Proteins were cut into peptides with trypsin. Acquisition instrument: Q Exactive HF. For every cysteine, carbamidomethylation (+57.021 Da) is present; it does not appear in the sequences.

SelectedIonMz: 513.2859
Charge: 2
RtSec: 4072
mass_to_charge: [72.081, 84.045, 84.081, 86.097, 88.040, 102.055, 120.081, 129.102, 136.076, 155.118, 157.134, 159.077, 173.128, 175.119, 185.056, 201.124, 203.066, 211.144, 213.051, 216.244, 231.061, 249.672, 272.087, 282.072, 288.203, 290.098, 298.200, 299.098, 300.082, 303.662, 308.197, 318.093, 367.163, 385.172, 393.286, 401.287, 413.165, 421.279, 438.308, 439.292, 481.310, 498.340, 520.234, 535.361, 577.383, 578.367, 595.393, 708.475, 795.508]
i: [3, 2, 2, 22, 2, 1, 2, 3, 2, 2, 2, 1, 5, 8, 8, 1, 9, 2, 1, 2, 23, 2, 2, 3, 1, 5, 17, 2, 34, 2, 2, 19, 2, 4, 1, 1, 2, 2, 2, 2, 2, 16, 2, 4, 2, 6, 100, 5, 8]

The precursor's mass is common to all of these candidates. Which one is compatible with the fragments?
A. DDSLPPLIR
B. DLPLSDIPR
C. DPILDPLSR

A fits best.

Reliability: high, 99%
Identified fragments: 86.097 = imm L/I, 88.040 = a1, 173.128 = internal-SL-CO, 175.119 = y1, 201.124 = internal-SL, 203.066 = a2, 211.144 = internal-LP, 213.051 = b2-H2O, 231.061 = b2, 249.672 = y4^2+, 288.203 = y2, 290.098 = a3, 298.200 = y5^2+, 300.082 = b3-H2O, 308.197 = internal-LPP, 318.093 = b3, 401.287 = y3, 413.165 = b4-H2O, 421.279 = internal-LPPL, 481.310 = y4-NH3, 498.340 = y4, 578.367 = y5-NH3, 595.393 = y5, 708.475 = y6, 795.508 = y7